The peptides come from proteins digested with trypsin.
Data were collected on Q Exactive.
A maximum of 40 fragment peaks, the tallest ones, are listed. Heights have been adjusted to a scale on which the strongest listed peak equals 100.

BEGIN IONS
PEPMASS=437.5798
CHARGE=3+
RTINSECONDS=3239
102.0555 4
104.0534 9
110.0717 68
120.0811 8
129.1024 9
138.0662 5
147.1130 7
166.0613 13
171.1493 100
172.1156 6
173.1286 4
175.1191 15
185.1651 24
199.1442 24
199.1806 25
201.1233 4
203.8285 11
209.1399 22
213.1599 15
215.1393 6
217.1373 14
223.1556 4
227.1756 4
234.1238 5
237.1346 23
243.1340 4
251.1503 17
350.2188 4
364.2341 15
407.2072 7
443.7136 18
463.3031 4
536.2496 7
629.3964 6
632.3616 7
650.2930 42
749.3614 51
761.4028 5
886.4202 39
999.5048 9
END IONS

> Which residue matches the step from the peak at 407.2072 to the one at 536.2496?
The step is 129.0424; glutamate (E) has residue mass 129.0426 and matches it.

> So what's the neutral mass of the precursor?
With 1.00728 as the proton mass, (m/z − 1.00728) × 3 = 1309.718 Da.

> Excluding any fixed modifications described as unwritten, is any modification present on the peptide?
Negative.

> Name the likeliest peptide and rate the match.
VVIIHVNEMTR
Match probability: 99%

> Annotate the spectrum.
y1 at 175.1191; y3 at 407.2072; y4 at 536.2496; y5 at 650.2930; y6 at 749.3614; y7 at 886.4202; y7^2 at 443.7136; y8 at 999.5048; b2 at 199.1442; a2 at 171.1493; int. VI-CO at 185.1651; int. II-CO at 199.1806; int. HV-CO at 209.1399; int. VI at 213.1599; int. IH-CO at 223.1556; int. II at 227.1756; int. HV at 237.1346; int. IH at 251.1503; int. IHV at 350.2188; int. IIH at 364.2341; int. VIIH at 463.3031; E immonium at 102.0555; M immonium at 104.0534; H immonium at 110.0717

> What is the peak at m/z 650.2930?
The ion at m/z 650.2930 is y5, corresponding to the last 5 residues (NEMTR), charge 1+.